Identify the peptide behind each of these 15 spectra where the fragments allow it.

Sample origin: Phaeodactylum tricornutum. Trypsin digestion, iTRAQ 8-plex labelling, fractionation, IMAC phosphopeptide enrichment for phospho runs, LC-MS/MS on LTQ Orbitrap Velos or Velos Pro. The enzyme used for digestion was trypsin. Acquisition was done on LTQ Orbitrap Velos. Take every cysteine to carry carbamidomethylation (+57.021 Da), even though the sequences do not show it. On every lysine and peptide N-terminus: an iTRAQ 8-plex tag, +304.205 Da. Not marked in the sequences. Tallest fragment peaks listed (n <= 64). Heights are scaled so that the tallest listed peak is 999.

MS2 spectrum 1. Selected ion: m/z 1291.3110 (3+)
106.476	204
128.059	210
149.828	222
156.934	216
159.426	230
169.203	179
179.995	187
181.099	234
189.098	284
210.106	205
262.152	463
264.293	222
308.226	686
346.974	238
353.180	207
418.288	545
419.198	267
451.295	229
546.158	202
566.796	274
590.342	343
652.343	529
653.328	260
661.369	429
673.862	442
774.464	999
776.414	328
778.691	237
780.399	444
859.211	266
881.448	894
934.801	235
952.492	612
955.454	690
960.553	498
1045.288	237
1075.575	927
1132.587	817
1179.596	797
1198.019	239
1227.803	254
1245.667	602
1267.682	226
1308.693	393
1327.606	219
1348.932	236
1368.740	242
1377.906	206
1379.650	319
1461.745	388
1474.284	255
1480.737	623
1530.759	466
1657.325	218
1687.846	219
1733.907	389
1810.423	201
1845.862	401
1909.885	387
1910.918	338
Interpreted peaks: 262.15 -> y2 +SR; 652.34 -> y5 +YNI; 780.40 -> y6 +Q; 881.45 -> y7 +T; 952.49 -> y8 +A; 1179.60 -> y10 +NL; 1480.74 -> y13 +TAE; 1909.89 -> y17; 955.45 -> y17 2+; 590.34 -> b3 +LGD; 661.37 -> b4 +A; 774.46 -> b5 +L; 960.55 -> b6 +W; 1075.58 -> b7 +D; 1132.59 -> b8 +G; 1245.67 -> b9 +L; 1461.75 -> b11 +TD; 1530.76 -> b12-H2O
Peptide: LGDALWDGLTDSLAQTPM[+15.9949]GQTAENLATQYNISR at M+1
Certainty: 85%
Alternative assignments: LGDALWDGLTDSLAQTP[+15.9949]MGQTAENLATQYNISR at M+1, probability 15%
The peaks do not settle the modification site.

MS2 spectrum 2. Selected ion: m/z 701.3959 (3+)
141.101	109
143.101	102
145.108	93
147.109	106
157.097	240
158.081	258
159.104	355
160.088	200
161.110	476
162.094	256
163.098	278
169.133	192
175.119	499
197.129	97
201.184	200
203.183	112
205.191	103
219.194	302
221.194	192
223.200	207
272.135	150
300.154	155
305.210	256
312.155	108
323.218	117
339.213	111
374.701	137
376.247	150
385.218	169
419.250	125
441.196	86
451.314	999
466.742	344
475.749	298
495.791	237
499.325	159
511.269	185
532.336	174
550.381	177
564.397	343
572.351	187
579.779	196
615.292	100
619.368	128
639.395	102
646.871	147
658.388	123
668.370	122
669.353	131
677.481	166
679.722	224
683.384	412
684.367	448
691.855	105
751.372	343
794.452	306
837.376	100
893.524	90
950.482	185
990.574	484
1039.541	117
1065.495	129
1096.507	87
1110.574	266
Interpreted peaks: 451.31 -> y1 +K; 550.38 -> y2 +V; 794.45 -> y4 +DQ[+0.9840]; 893.52 -> y5 +V; 990.57 -> y6 +P; 495.79 -> y6 2+; 419.25 -> b1 +N; 532.34 -> b2 +I; 619.37 -> b3 +S; 1039.54 -> b7; 1110.57 -> b8 +A; 950.48 -> b6-H2O; 312.16 -> int(PVD); 441.20 -> int(PVDQ[+0.9840]); 305.21 -> tag ion
Peptide: NISM[+15.9949]TTAAPVDQ[+0.9840]VK at M+2
Certainty: 90%

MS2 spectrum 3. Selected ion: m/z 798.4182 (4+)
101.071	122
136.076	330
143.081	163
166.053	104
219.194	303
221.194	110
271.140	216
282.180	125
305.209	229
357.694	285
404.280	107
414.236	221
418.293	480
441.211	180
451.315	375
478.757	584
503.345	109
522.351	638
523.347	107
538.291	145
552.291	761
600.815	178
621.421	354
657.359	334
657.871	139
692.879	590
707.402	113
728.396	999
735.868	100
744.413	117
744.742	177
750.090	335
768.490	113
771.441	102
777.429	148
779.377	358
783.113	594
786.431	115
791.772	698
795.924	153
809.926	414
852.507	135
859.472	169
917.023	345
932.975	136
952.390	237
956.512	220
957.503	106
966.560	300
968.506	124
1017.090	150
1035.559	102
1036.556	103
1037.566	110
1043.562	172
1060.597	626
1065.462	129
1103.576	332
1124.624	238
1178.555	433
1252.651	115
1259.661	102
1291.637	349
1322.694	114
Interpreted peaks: 451.32 -> y1 +K; 522.35 -> y2 +A; 621.42 -> y3 +V; 768.49 -> y4 +F; 357.69 -> b4 2+; 414.24 -> b5 2+ +L; 956.51 -> b6 +E; 478.76 -> b6 2+; 1103.58 -> b7 +F; 552.29 -> b7 2+; 600.82 -> b8 2+ +P; 657.36 -> b9 2+ +L; 692.88 -> b10 2+ +A; 728.40 -> b11 2+ +A; 809.93 -> b12 2+ +Y; 1252.65 -> y10-H2O; 143.08 -> int(AA); 282.18 -> int(PLA); 136.08 -> immonium Y; 305.21 -> tag ion
Peptide: NTGHLEFPLAAYVMAGSADN[+0.9840]GFVAK at M+1
Certainty: 50%
Alternative assignments: NTGHLEFPLAAYVMAGSADNGFVAK at M+2, probability 35%
Deamidation and a 13C precursor both add about 1 Da.

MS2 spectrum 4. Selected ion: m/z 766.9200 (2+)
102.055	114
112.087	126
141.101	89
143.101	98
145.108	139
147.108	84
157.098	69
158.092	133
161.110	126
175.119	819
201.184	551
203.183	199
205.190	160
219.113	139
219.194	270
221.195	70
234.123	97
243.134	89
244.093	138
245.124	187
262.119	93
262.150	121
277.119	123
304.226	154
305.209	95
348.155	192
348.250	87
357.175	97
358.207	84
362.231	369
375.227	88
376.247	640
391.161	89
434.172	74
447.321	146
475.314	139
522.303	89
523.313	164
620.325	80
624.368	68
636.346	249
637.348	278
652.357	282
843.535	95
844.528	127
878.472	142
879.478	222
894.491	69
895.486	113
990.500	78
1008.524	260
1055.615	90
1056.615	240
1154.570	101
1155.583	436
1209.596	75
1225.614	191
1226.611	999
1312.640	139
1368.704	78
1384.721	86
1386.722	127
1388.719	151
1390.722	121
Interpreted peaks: 175.12 -> y1 +R; 262.15 -> y2 +S; 522.30 -> y4 +FL; 636.35 -> y5 +N; 878.47 -> y7 +IE; 1154.57 -> y9 +FE; 376.25 -> b1 +A; 523.31 -> b2 +F; 652.36 -> b3 +E; 894.49 -> b5 +IE; 1008.52 -> b6 +N; 1155.58 -> b7 +F; 158.09 -> y1-NH3; 245.12 -> y2-NH3; 358.21 -> y3-NH3; 990.50 -> b6-H2O; 348.25 -> a1; 624.37 -> a3; 357.18 -> int(IEN); 391.16 -> int(ENF); 102.06 -> immonium E; 112.09 -> immonium R-NH3; 305.21 -> tag ion; 637.35 -> y5 isotope; 879.48 -> y7 isotope
Peptide: AFEIENFLSR at M+3
Certainty: 99%

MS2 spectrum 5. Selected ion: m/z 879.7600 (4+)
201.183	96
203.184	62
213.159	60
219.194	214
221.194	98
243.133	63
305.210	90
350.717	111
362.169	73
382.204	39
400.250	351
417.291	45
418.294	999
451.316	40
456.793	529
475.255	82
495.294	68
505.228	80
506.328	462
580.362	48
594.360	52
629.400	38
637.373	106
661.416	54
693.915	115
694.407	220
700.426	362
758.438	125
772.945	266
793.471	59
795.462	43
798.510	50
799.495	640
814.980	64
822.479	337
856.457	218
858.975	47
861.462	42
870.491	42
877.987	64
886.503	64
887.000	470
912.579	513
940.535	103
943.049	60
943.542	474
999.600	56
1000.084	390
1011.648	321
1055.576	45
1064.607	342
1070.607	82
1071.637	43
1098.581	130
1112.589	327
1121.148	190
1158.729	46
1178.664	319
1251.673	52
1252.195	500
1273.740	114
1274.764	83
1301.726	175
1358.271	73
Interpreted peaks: 694.41 -> y3 +KDQ; 793.47 -> y4 +V; 940.54 -> y5 +F; 1112.59 -> y7 +GD; 772.95 -> y8 2+ +K; 822.48 -> y9 2+ +V; 887.00 -> y10 2+ +E; 943.54 -> y11 2+ +L; 1000.08 -> y12 2+ +L; 1064.61 -> y13 2+ +E; 1121.15 -> y14 2+ +L; 1178.66 -> y15 2+ +D; 1252.20 -> y16 2+ +F; 1301.73 -> y17 2+ +V; 1358.27 -> y18 2+ +L; 418.29 -> b1 +I; 700.43 -> b5; 799.50 -> b6 +V; 912.58 -> b7 +L; 1011.65 -> b8 +V; 1273.74 -> b10 +FD; 213.16 -> int(VL); 243.13 -> int(LE); 362.17 -> int(VFD); 382.20 -> int(PGGAV); 475.26 -> int(LVFD); 495.29 -> int(PGGAVL); 505.23 -> int(FDLE); 661.42 -> int(EVK); 305.21 -> tag ion
Peptide: IPGGAVLVFDLELLEVKGDFVKDQ at M+2
Certainty: 99%

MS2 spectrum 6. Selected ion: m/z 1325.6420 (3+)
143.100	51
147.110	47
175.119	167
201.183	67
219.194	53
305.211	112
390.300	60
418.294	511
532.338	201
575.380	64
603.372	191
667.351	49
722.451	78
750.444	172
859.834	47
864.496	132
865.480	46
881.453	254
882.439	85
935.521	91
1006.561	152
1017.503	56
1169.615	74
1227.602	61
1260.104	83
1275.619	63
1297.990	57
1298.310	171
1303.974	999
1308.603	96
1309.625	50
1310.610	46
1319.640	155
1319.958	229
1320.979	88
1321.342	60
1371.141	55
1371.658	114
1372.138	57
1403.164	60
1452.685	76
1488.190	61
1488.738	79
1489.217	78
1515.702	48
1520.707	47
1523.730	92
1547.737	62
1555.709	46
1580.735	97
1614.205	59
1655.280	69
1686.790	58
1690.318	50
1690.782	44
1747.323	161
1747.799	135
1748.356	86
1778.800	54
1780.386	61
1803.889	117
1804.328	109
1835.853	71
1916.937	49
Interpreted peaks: 175.12 -> y1 +R; 881.45 -> y7; 1308.60 -> y11; 1403.16 -> y24 2+; 1555.71 -> y27 2+ +AAY; 1778.80 -> y31 2+; 418.29 -> b1 +I; 532.34 -> b2 +N; 603.37 -> b3 +A; 750.44 -> b4 +F; 864.50 -> b5 +N; 935.52 -> b6 +A; 1006.56 -> b7 +A; 1169.62 -> b8 +Y; 1835.85 -> b30 2+; 1371.14 -> y24-CH4SO 2+; 1686.79 -> b13-NH3; 390.30 -> a1; 575.38 -> a3; 722.45 -> a4; 1303.97 -> parent-CH4SO 3+; 1319.64 -> parent-NH3 3+; 305.21 -> tag ion
Peptide: INAFNAAYGTESCVM[+15.9949]SFIVNRPSNEPGFYLER at M+1
Certainty: 80%
Alternative assignments: INAFNAAYGTESCVM[+15.9949]SFIVN[+0.9840]RPSNEPGFYLER, probability 5%
Deamidation and a 13C precursor both add about 1 Da.

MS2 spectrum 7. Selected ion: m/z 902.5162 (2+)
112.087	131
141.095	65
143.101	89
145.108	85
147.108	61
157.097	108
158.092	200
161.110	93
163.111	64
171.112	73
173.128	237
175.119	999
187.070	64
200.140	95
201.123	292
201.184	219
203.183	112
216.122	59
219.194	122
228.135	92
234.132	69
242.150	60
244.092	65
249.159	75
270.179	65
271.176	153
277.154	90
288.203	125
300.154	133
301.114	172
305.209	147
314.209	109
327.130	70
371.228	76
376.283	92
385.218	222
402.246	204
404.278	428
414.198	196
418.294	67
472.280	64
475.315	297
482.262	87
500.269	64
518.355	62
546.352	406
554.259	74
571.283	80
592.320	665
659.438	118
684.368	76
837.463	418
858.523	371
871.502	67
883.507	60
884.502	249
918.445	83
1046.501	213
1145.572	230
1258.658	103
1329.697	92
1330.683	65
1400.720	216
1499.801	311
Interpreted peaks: 175.12 -> y1 +R; 592.32 -> y6; 918.45 -> y10; 1046.50 -> y12 +GA; 1145.57 -> y13 +V; 1258.66 -> y14 +I; 1329.70 -> y15 +A; 1400.72 -> y16 +A; 404.28 -> b1 +V; 475.32 -> b2 +A; 546.35 -> b3 +A; 659.44 -> b4 +I; 158.09 -> y1-NH3; 376.28 -> a1; 518.36 -> a3; 157.10 -> int(VG); 228.14 -> int(VGA); 244.09 -> int(N[+0.9840]GA); 270.18 -> int(IVG); 301.11 -> int(GN[+0.9840]GA); 327.13 -> int(GPGN[+0.9840]); 112.09 -> immonium R-NH3
Peptide: VAAIVGAGPGN[+0.9840]GAAFAR
Certainty: 65%

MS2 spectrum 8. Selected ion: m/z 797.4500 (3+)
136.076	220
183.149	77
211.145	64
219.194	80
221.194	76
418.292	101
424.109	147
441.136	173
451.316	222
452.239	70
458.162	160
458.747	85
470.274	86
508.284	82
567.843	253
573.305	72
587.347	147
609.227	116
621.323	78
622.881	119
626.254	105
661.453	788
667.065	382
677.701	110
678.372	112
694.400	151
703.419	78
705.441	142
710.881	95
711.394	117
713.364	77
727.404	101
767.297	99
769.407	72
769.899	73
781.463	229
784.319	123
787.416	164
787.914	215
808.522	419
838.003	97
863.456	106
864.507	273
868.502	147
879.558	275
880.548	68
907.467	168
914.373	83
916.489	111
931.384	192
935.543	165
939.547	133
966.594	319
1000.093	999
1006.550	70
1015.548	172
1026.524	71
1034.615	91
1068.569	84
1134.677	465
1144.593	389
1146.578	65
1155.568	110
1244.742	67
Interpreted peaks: 451.32 -> y1 +K; 694.40 -> y3 +NE; 864.51 -> y5 +GL; 935.54 -> y6 +A; 1034.62 -> y7 +V; 1244.74 -> y9 +PI; 622.88 -> y9 2+; 769.41 -> b4; 916.49 -> b5 +F; 1015.55 -> b6 +V; 1144.59 -> b7 +E; 136.08 -> immonium Y
Peptide: FGPYFVEPIVAGLNEK at M+2
Certainty: 99%

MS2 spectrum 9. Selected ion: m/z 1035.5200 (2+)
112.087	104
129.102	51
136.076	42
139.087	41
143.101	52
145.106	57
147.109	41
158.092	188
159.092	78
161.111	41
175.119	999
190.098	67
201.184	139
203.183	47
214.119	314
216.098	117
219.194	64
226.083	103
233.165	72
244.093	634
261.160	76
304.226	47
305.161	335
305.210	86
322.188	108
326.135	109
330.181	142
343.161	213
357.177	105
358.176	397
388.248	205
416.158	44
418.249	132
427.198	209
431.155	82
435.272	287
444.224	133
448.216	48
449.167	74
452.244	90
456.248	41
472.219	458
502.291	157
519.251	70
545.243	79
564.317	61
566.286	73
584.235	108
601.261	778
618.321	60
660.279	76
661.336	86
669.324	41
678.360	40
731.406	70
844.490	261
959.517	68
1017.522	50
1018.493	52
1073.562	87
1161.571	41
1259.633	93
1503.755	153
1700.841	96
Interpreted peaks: 175.12 -> y1 +R; 448.22 -> y4 +GTD; 519.25 -> y5 +A; 618.32 -> y6 +V; 731.41 -> y7 +L; 844.49 -> y8 +I; 959.52 -> y9 +D; 1073.56 -> y10 +N; 1259.63 -> y11 +W; 1503.76 -> y13 +PF; 452.24 -> b1 +M[+15.9949]; 566.29 -> b2 +N; 158.09 -> y1-NH3; 502.29 -> b2-CH4SO; 1161.57 -> b7-CH4SO; 343.16 -> int(NDI); 416.16 -> int(WND); 456.25 -> int(NDIL); 660.28 -> int(PFWND); 112.09 -> immonium R-NH3; 159.09 -> immonium W; 305.21 -> tag ion
Peptide: M[+15.9949]NPFWNDILVAGTDR at M+1
Certainty: 95%

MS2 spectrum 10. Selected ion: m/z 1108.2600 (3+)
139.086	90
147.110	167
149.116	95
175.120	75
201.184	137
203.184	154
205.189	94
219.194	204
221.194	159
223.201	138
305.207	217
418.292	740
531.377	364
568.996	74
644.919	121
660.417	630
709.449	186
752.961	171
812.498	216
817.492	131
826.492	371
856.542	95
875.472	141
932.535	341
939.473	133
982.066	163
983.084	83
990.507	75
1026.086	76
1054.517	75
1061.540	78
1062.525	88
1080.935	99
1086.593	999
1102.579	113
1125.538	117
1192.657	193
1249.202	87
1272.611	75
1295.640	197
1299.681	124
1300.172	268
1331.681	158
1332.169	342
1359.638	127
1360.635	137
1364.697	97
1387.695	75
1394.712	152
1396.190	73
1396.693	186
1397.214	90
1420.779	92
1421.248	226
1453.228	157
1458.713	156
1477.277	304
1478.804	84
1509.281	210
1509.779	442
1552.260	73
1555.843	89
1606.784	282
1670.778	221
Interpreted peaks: 175.12 -> y1 +R; 939.47 -> y8; 1054.52 -> y9 +D; 1125.54 -> y10 +A; 1272.61 -> y11 +F; 1359.64 -> y12 +S; 1458.71 -> y13 +V; 1670.78 -> y15 +PD; 1331.68 -> y21 2+; 1396.19 -> y22 2+ +E; 418.29 -> b1 +L; 531.38 -> b2 +L; 660.42 -> b3 +E; 856.54 -> b5 +PV; 644.92 -> b6 2+ +K; 709.45 -> b7 2+ +E; 752.96 -> b8 2+ +S; 826.49 -> b9 2+ +F; 932.54 -> b11 2+ +PD; 982.07 -> b12 2+ +V; 875.47 -> y8-CH4SO; 1061.54 -> y10-CH4SO; 1295.64 -> y12-CH4SO; 1606.78 -> y15-CH4SO; 1299.68 -> y21-CH4SO 2+; 1387.70 -> y22-NH3 2+; 817.49 -> b9-H2O 2+; 1086.59 -> parent-CH4SO 3+; 1300.17 -> y21-CH4SO 2+ isotope; 1360.64 -> y12 isotope; 1396.69 -> y22 2+ isotope
Peptide: LLEPVKESFPDVSFADIFQM[+15.9949]ASAR at M+1
Certainty: 99%

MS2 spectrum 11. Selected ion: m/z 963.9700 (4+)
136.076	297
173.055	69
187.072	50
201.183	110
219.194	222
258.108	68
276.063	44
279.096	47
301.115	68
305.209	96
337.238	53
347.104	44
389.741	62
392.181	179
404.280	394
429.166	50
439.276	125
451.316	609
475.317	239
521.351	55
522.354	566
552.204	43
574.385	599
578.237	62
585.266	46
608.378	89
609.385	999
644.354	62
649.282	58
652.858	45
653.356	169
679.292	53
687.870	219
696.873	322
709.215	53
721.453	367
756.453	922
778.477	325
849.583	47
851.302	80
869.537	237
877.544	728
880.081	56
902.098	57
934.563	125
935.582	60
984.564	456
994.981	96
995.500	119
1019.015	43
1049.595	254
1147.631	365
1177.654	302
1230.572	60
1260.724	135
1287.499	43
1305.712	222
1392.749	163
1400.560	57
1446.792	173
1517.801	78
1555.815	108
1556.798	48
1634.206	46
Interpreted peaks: 451.32 -> y1 +K; 522.35 -> y2 +A; 609.39 -> y3 +S; 756.45 -> y4 +F; 869.54 -> y5 +L; 984.56 -> y6 +D; 1147.63 -> y7 +Y; 1260.72 -> y8 +L; 1446.79 -> y10 +GE; 1517.80 -> y11 +A; 1230.57 -> y19 2+; 404.28 -> b1 +V; 475.32 -> b2 +A; 574.39 -> b3 +V; 721.45 -> b4 +F; 778.48 -> b5 +G; 877.54 -> b6 +V; 934.56 -> b7 +G; 1049.60 -> b8 +D; 1177.65 -> b9 +Q; 1305.71 -> b10 +Q; 1392.75 -> b11 +S; 1555.82 -> b12 +Y; 173.06 -> int(GD); 187.07 -> int(DA); 258.11 -> int(DAA); 276.06 -> int(CD); 279.10 -> int(YD); 301.12 -> int(GDQ); 347.10 -> int(CDA); 392.18 -> int(LYD); 136.08 -> immonium Y
Peptide: VAVFGVGDQQSYGDNFCDAAGELYDLFSAK at M+1
Certainty: 90%
Alternative assignments: VAVFGVGDQQSYGDN[+0.9840]FCDAAGELYDLFSAK, probability 5%
Deamidation and a 13C precursor both add about 1 Da.

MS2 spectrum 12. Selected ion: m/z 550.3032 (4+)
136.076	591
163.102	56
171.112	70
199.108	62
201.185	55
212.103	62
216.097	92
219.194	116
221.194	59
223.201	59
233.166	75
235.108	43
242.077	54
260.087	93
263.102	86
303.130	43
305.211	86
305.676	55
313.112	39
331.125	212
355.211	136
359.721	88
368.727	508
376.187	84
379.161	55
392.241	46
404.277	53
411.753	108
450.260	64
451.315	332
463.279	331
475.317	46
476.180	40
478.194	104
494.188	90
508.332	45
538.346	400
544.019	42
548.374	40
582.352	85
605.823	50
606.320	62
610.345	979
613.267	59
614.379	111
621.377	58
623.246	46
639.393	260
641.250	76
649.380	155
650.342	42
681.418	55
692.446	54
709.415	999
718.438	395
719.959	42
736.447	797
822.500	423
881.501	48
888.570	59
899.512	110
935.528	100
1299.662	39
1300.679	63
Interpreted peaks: 451.32 -> y1 +K; 538.35 -> y2 +S; 639.39 -> y3 +T; 736.45 -> y4 +P; 368.73 -> y4 2+; 899.51 -> y5 +Y; 450.26 -> y5 2+; 392.24 -> b1 +S; 463.28 -> b2 +A; 610.35 -> b3 +F; 709.42 -> b4 +V; 822.50 -> b5 +L; 621.38 -> y3-H2O; 718.44 -> y4-H2O; 359.72 -> y4-H2O 2+; 881.50 -> y5-H2O; 582.35 -> a3; 681.42 -> a4; 171.11 -> int(PT-CO); 199.11 -> int(PT); 216.10 -> int(SGA); 235.11 -> int(AY); 242.08 -> int(N[+0.9840]SG-H2O); 260.09 -> int(N[+0.9840]SG); 263.10 -> int(FN[+0.9840]); 331.13 -> int(N[+0.9840]SGA); 376.19 -> int(LFN[+0.9840]); 379.16 -> int(SGAY); 136.08 -> immonium Y; 305.21 -> tag ion
Peptide: SAFVLFN[+0.9840]SGAYPTSK
Certainty: 80%
Alternative assignments: SAFVLFNSGAYPTSK at M+1, probability 10%
Deamidation and a 13C precursor both add about 1 Da.

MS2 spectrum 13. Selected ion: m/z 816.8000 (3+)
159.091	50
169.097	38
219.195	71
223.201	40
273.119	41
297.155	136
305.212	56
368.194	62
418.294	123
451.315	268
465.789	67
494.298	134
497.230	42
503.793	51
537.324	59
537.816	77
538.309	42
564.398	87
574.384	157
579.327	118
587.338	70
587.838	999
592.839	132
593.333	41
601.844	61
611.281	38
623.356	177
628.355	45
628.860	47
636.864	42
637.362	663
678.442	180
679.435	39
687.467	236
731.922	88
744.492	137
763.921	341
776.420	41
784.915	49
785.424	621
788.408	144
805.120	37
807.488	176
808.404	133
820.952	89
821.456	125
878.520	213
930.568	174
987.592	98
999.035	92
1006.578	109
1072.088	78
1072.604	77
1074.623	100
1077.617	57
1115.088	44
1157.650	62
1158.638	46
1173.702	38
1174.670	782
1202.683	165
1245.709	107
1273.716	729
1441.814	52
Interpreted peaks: 451.32 -> y1 +K; 564.40 -> y2 +L; 678.44 -> y3 +N; 807.49 -> y4 +Q[+0.9840]; 878.52 -> y5 +A; 1006.58 -> y6 +Q; 503.79 -> y6 2+; 1077.62 -> y7 +A; 1174.67 -> y8 +P; 587.84 -> y8 2+; 1245.71 -> y9 +A; 623.36 -> y9 2+; 418.29 -> b1 +I; 574.38 -> b3 +GV; 687.47 -> b4 +I; 744.49 -> b5 +G; 930.57 -> b6 +W; 987.59 -> b7 +G; 1074.62 -> b8 +S; 1202.68 -> b9 +Q; 1273.72 -> b10 +A; 1441.81 -> b12 +PA; 1157.65 -> y8-NH3; 579.33 -> y8-NH3 2+; 169.10 -> int(AP); 273.12 -> int(GSQ); 297.16 -> int(QAP); 368.19 -> int(QAPA); 497.23 -> int(PAQAQ[+0.9840]); 159.09 -> immonium W; 305.21 -> tag ion
Peptide: IGVIGWGSQAPAQAQ[+0.9840]NLK at M+1
Certainty: 85%

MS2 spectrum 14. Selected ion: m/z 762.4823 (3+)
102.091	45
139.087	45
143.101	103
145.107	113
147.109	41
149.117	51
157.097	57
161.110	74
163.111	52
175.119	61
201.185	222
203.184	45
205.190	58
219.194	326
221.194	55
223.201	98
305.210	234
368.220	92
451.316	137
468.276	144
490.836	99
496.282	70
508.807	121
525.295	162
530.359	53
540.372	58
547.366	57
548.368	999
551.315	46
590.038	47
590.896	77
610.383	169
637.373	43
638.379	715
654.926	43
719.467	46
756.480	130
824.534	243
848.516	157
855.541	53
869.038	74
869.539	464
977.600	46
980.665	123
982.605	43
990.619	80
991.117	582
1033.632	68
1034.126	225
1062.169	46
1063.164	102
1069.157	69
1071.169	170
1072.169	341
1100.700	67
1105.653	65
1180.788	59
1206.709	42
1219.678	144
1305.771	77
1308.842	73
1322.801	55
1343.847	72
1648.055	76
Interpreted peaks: none
Peptide: not identified

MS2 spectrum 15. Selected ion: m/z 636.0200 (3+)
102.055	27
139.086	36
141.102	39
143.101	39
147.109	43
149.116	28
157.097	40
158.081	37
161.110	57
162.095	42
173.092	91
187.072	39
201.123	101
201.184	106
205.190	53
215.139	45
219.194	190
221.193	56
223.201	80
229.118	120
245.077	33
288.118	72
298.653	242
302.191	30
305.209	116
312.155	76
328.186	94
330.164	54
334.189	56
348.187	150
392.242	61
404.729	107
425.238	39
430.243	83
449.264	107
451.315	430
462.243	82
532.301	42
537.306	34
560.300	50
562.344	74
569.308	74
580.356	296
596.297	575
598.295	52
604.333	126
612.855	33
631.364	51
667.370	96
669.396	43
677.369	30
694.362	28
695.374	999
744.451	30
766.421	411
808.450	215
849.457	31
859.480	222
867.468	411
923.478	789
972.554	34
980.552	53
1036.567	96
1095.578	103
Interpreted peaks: 451.32 -> y1 +K; 580.36 -> y2 +E; 766.42 -> y4 +AD; 867.47 -> y5 +T; 980.55 -> y6 +I; 1095.58 -> y7 +D; 392.24 -> b1 +S; 449.26 -> b2 +G; 596.30 -> b3 +M[+15.9949]; 695.37 -> b4 +V; 808.45 -> b5 +L; 923.48 -> b6 +D; 1036.57 -> b7 +I; 562.34 -> y2-H2O; 677.37 -> y3-H2O; 849.46 -> y5-H2O; 425.24 -> y5-H2O 2+; 532.30 -> b3-CH4SO; 631.36 -> b4-CH4SO; 744.45 -> b5-CH4SO; 859.48 -> b6-CH4SO; 667.37 -> a4; 173.09 -> int(TA); 187.07 -> int(AD); 201.12 -> int(LD-CO); 215.14 -> int(IT); 229.12 -> int(LD); 245.08 -> int(DE); 288.12 -> int(TAD); 312.16 -> int(DIT-H2O); 328.19 -> int(VLD); 330.16 -> int(DIT); 102.06 -> immonium E; 305.21 -> tag ion
Peptide: SGM[+15.9949]VLDITADEK at M+3
Certainty: 99%